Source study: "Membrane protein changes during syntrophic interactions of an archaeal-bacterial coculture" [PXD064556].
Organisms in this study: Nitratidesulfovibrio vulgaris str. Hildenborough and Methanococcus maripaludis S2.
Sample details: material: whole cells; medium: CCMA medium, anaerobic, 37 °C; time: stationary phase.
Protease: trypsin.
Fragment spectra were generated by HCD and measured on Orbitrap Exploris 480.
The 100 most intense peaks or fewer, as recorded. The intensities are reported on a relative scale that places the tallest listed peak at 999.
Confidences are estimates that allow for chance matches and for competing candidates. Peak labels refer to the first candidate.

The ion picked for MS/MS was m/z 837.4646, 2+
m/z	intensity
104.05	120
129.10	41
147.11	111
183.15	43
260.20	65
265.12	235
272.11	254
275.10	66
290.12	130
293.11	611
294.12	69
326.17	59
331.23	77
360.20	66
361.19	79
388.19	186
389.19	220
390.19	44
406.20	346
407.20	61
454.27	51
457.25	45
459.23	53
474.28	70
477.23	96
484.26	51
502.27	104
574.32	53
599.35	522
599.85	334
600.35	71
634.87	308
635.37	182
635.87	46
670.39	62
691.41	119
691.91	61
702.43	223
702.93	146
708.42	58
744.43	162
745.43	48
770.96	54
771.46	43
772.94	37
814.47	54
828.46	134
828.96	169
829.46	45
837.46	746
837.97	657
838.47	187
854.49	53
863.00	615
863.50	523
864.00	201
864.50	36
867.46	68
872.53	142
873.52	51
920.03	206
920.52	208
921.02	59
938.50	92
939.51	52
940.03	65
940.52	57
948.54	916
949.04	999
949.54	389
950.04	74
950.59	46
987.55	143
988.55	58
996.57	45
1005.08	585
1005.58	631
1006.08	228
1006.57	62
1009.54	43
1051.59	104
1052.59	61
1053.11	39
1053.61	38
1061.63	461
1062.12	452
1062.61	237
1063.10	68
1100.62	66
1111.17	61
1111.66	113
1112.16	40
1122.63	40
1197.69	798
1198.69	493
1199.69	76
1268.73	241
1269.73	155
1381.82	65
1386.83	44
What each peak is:
mz,ion
147.11,y1
260.20,y2
331.23,y3
574.32,y5
744.43,y7
872.53,y8
987.55,y9
1100.62,y10
1197.69,y11
599.35,y11++
1268.73,y12
634.87,y12++
1381.82,y13
691.41,y13++
772.94,y14++
293.11,b2
406.20,b3
477.23,b4
129.10,y1-H2O
275.10,b2-H2O
388.19,b3-H2O
459.23,b4-H2O
265.12,a2
828.46,precursor-H2O++
828.96,precursor-NH3++
837.46,precursor++
326.17,internal-PID
294.12,b2 M+1
407.20,b3 M+1
599.85,y11++ M+1
600.35,y11++ M+2
635.37,y12++ M+1
635.87,y12++ M+2
745.43,y7 M+1
829.46,precursor-NH3++ M+1
837.97,precursor++ M+1
838.47,precursor++ M+2
873.52,y8 M+1
988.55,y9 M+1
1198.69,y11 M+1
1199.69,y11 M+2
1269.73,y12 M+1
Shortlist:
1) EYIAPIDKGIQDALK (confidence 0.99)
Modifications: none
Calculated monoisotopic mass: 1672.9036 Da
Precursor error: +6.6 ppm
Explained intensity: 45%
Bond coverage: 12 of 14
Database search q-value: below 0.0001
Probably mixed in: GTMVLLGNPSHPSLRPILVGQPAR [z=3] - b3 290.12, b4 389.19, b5 502.27, y9 950.59